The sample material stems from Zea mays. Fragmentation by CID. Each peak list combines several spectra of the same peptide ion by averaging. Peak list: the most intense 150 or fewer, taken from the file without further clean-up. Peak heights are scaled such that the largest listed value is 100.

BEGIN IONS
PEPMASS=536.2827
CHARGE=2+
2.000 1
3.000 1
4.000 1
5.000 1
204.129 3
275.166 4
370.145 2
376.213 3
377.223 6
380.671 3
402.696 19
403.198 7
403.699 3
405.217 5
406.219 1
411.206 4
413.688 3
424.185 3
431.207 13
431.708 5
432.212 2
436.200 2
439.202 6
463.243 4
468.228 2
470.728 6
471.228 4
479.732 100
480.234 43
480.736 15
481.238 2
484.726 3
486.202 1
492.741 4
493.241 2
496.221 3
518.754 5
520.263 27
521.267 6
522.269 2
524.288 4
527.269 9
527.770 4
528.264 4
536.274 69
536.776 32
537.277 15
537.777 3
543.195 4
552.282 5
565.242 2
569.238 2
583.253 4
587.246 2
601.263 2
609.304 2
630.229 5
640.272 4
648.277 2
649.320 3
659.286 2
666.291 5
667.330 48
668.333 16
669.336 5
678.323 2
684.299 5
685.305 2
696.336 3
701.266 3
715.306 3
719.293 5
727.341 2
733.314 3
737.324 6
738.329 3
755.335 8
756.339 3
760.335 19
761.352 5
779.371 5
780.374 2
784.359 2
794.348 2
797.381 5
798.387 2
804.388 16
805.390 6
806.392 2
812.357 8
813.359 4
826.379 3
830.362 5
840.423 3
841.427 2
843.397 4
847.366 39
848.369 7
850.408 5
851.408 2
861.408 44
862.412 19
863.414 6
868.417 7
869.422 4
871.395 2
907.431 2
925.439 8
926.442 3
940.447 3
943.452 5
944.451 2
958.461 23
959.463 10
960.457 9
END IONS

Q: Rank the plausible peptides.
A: {"LPGHFGSTAGK": 0.99}

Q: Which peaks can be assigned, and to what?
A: 204.129: y2 | 275.166: y3 | 376.213: y4 | 377.223: a4 | 402.696: y8^2 | 403.198: y8^2 isotope | 403.699: y8^2 2nd isotope | 405.217: b4 | 406.219: b4 isotope | 431.207: y9^2 | 431.708: y9^2 isotope | 432.212: y9^2 2nd isotope | 439.202: int. PGHF | 463.243: y5 | 470.728: y10-H2O^2 | 471.228: y10-H2O^2 isotope | 479.732: y10^2 | 480.234: y10^2 isotope | 480.736: y10^2 2nd isotope | 481.238: y10^2 3rd isotope | 496.221: int. PGHFG | 520.263: y6 | 521.267: y6 isotope | 522.269: y6 2nd isotope | 524.288: a5 | 527.269: prec-H2O^2 | 527.770: prec-H2O^2 isotope | 528.264: prec-H2O^2 2nd isotope | 536.274: prec^2 | 536.776: prec^2 isotope | 537.277: prec^2 2nd isotope | 537.777: prec^2 3rd isotope | 552.282: b5 | 583.253: int. PGHFGS | 609.304: b6 | 649.320: y7-H2O | 667.330: y7 | 668.333: a7 | 669.336: a7 isotope | 678.323: b7-H2O | 696.336: b7 | 779.371: b8-H2O | 780.374: b8-H2O isotope | 797.381: b8 | 798.387: b8 isotope | 804.388: y8 | 805.390: y8 isotope | 806.392: y8 2nd isotope | 840.423: a9 | 841.427: a9 isotope | 843.397: y9-H2O | 850.408: b9-H2O | 851.408: b9-H2O isotope | 861.408: y9 | 862.412: y9 isotope | 863.414: y9 2nd isotope | 868.417: b9 | 869.422: b9 isotope | 907.431: b10-H2O | 925.439: b10 | 926.442: b10 isotope | 940.447: y10-H2O | 958.461: y10 | 959.463: y10 isotope | 960.457: y10 2nd isotope

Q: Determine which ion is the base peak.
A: The peak at m/z 479.732 belongs to y10^2, i.e. the last 10 residues (PGHFGSTAGK), charge 2+.